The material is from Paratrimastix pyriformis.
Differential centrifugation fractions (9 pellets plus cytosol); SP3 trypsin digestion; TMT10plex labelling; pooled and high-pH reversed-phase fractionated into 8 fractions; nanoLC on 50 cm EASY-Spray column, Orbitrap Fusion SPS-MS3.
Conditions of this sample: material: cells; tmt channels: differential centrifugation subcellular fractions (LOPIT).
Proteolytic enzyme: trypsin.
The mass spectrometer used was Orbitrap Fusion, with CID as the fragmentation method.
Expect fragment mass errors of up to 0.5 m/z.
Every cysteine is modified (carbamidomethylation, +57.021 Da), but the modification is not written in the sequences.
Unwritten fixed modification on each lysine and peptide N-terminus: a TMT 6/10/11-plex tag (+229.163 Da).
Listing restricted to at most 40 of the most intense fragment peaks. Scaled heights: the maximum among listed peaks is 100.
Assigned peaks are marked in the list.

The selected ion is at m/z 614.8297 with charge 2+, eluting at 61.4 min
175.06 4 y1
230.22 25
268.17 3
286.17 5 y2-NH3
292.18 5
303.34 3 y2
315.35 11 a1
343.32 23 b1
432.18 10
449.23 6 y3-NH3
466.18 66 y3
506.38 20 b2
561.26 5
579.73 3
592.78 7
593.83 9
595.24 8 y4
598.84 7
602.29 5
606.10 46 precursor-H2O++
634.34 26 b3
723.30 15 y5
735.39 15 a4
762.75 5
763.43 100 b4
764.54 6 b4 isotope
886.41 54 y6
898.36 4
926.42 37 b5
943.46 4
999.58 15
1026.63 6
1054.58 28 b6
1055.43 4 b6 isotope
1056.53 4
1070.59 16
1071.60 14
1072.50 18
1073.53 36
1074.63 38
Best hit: LYQEYQR, 99%
Modified residues: only the fixed ones
Chemical formula: C53[13C]4H86N13[15N]O16
Theoretical neutral mass: 1227.6451 Da
Mass error: -0.2 ppm
Share of listed intensity explained: 67%
Backbone bonds with an ion: 6 of 6
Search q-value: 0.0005
From protein: tRNA-splicing endonuclease positive effector (PAPYR_10549, A0ABQ8U5S2)
Protein positions: 1484-1490
Protein's organism: Paratrimastix pyriformis
Order taken from the database: none